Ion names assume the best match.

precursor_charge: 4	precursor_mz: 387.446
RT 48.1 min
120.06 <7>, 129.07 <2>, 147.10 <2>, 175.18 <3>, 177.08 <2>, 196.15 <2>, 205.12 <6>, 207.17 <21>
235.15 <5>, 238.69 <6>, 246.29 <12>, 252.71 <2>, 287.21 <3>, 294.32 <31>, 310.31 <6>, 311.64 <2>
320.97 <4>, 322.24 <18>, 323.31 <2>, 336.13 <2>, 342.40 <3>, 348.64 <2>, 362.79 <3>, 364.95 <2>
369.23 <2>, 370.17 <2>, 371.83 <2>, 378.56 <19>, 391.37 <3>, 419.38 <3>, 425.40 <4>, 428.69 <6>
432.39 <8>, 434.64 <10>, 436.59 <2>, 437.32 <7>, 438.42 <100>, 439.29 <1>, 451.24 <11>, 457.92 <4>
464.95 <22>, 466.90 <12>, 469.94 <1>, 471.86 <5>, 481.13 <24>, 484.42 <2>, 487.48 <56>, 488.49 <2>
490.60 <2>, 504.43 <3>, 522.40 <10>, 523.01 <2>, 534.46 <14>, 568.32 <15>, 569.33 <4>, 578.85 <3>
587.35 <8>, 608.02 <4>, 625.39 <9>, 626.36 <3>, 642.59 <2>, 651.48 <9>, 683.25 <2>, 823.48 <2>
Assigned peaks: 147.10 = y1 +K, 246.29 = y2 +V, 587.35 = y5 +PDE, 294.32 = y5 2+, 362.79 = y6 2+ +H, 464.95 = y8 2+ +GF, 522.40 = y9 2+ +D, 578.85 = y10 2+ +L, 438.42 = y11 3+ +R, 487.48 = y12 3+ +F, 235.15 = b2 +SF, 504.43 = b4 +RL, 823.48 = b7 +DGF, 481.13 = b8 2+ +H, 651.48 = b11 2+ +PDE, 434.64 = b11 3+, 129.07 = y1-H2O, 207.17 = a2, 120.06 = Imm-F
Match: SFRLDGFHPDEVK
Chance of being right: 99%
PTMs: none
Chemical formula: C70H103N19O21
Monoisotopic mass: 1545.7576 Da
Matched intensity: 60%
Backbone bonds with an ion: 9 of 12
Measured neutral mass: 1545.755 Da
Order not fixed by the main ion series: G6-F7, P9-E11

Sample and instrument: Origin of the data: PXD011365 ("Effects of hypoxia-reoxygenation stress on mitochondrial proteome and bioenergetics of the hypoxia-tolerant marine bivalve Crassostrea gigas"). Sample organism: Magallana gigas. Protein digestion was performed with trypsin. The data were collected using CID fragmentation. Fragment tolerance: 0.5 m/z.